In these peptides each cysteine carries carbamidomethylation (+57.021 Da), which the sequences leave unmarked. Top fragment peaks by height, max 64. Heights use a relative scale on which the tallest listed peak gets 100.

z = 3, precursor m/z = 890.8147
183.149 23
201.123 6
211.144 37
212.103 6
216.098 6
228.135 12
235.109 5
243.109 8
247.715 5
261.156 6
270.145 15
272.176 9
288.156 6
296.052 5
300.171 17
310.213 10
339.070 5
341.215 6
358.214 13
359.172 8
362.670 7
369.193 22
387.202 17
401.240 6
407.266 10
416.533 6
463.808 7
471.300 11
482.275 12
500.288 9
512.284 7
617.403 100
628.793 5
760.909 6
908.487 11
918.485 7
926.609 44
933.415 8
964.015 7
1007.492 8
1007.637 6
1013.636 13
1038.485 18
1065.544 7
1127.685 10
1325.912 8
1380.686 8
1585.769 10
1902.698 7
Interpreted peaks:
y3 +FLK	407.266
y5 +PI	617.403
y8 +PLV	926.609
y8^2+	463.808
y9 +S	1013.636
y10 +N	1127.685
y16^2+	908.487
b2 +IW	300.171
b3 +S	387.202
b4 +I	500.288
b3-H2O	369.193
b4-H2O	482.275
a2	272.176
int PL-CO	183.149
int SI	201.123
int PL	211.144
int PN	212.103
int IN	228.135
int NQ	243.109
int PLV	310.213
int PIF	358.214
int PNF	359.172
int PIFL	471.300
Candidates, best first:
1) IWSIINQPNFNSENSPLVPIFLK [fairly confident, 90%]
Modifications: none
Theoretical neutral mass: 2669.4217 Da
From protein: SIT4-associating protein SAP155 (SAP155, P43612)
Residues: 310-332
Observed mass: 2669.422 Da
Stretches of unproven order: I1-W2, I5-Q7, P8-E13, P16-V18, P19-I20, F21-K23

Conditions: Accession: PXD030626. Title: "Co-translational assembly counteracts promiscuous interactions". The biological source of the sample is Saccharomyces cerevisiae. The sample: material: affinity pull-down eluate. Digestion was done with trypsin. The instrument used was Orbitrap Fusion Lumos. Charge deconvolution was applied to those fragments whose charge was readable.